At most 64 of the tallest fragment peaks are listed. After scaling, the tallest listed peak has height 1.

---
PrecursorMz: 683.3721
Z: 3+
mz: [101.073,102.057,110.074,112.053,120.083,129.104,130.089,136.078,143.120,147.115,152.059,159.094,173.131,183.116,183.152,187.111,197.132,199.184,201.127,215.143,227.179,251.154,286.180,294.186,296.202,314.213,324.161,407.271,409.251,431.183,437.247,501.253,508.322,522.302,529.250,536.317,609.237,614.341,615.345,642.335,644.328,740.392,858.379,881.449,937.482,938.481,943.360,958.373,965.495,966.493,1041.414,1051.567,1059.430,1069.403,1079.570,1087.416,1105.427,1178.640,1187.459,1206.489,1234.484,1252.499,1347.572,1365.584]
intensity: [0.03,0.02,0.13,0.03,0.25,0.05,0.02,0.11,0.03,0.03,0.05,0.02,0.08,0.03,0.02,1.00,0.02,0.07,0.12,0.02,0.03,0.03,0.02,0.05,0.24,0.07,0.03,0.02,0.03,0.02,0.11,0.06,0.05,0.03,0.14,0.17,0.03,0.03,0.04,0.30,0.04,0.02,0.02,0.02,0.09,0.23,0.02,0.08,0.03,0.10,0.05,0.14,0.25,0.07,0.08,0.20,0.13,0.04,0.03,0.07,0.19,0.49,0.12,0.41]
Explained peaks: -
Potential peptides: unassigned
Precursor neutral mass: 2047.094 Da

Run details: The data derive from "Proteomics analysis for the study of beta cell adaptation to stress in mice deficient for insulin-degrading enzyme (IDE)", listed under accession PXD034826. Species: Mus musculus. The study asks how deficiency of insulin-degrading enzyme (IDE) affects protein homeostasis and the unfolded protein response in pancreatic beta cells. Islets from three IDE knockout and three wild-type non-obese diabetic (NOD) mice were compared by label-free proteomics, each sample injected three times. Recorded for this sample: strain: NOD; material: pancreatic islets. Enzyme used for proteolysis: trypsin. Analysis was carried out on timsTOF. Fragment m/z values are singly charged equivalents where a charge could be assigned, and as recorded otherwise.